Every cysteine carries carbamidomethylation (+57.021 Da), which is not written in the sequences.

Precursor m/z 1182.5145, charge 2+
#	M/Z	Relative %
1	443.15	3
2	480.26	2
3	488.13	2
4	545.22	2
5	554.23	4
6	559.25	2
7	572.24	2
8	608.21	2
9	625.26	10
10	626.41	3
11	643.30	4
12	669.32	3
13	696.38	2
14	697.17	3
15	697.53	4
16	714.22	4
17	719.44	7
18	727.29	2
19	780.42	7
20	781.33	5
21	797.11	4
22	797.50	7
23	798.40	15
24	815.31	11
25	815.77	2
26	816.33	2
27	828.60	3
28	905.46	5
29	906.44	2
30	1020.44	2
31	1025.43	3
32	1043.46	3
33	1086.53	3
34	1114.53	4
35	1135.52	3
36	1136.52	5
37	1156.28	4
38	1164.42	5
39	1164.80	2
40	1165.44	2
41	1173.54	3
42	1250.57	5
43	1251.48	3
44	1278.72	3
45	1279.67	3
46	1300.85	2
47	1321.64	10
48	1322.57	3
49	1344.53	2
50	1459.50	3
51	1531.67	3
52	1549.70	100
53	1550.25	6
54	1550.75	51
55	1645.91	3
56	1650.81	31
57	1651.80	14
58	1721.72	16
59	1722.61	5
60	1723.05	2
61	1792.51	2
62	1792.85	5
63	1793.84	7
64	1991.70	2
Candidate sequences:
- EAENQAATPMADDDSVCADIIK | 99%
Mods: only the fixed ones
Share of listed intensity explained: 70%
Bonds covered: 12 of 21
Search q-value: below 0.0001
Species: Prymnesium parvum
Fragment matches:
  554.23 b5-H2O
  559.25 y5
  572.24 b5
  625.26 b6-H2O
  626.41 b6-H2O 13C
  643.30 b6
  696.38 b7-H2O
  697.17 b7-NH3
  714.22 b7
  719.44 y6
  797.50 b8-H2O
  798.40 b8-NH3
  815.31 b8
  905.46 y8
  906.44 y8 13C
  1020.44 y9
  1025.43 b10-H2O
  1043.46 b10
  1086.53 a11
  1114.53 b11
  1135.52 y10
  1173.54 precursor-H2O++
  1250.57 y11
  1251.48 y11 13C
  1321.64 y12
  1322.57 y12 13C
  1344.53 b13
  1459.50 b14
  1531.67 y14-H2O
  1549.70 y14
  1650.81 y15
  1651.80 y15 13C
  1721.72 y16
  1722.61 y16 13C
  1792.85 y17
  1793.84 y17 13C
  1991.70 b19

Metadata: Material from Prymnesium parvum was analysed. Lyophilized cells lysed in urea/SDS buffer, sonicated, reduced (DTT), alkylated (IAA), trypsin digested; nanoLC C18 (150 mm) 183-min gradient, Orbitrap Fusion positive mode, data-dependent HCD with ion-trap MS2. The sample: strain: 12B1; material: lyophilized cell pellet; extract: tryptic peptides (urea/SDS lysate). Proteins were subjected to digestion with trypsin. Instrument: Orbitrap Fusion, CID. Fragment m/z values are accurate only to about 0.5.